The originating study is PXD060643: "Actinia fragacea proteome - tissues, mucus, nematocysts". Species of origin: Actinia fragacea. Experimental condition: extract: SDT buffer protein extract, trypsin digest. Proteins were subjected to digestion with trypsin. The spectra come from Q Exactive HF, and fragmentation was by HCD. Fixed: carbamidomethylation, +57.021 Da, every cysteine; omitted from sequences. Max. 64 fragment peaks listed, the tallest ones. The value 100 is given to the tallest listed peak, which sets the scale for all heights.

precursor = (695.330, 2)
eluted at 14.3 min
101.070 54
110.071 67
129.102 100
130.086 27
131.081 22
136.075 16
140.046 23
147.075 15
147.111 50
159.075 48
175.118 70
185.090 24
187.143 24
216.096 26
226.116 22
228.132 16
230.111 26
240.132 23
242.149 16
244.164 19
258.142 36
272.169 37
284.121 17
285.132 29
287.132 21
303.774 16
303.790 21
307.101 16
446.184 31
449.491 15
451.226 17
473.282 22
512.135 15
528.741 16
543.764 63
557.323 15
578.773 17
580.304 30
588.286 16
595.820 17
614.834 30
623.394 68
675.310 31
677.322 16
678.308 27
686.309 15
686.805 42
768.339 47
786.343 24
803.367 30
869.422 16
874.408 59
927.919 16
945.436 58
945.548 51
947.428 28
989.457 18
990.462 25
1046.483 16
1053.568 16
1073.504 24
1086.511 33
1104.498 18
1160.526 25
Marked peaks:
imm(Q): 101.070
imm(H): 110.071
a2+: 131.081
b2+: 159.075
y1+: 175.118
b3+: 230.111
y2-NH3+: 287.132
y3+: 451.226
y9-NH3++: 528.741
y4+: 588.286
y5+: 675.310
p-H2O++: 686.309
p-NH3++: 686.805
y6-NH3+: 786.343
y6+: 803.367
y7+: 874.408
y8+: 945.436
y9+: 1073.504
b11+: 1086.511
y10+: 1160.526
Leading candidate: SAASQAAQSHFER (prob. 99%)
PTMs: none
Calculated mass: 1388.6433 Da
Share of listed intensity explained: 37%
Cleavages seen: 11 of 12
Protein match: Cleavage and polyadenylation specificity factor subunit 6-like isoform X1 (LOC116300745, A0A6P8IFR0)
Residues: 86-98
Precursor neutral mass: 1388.645 Da
Residues the ladder does not order: S1-A2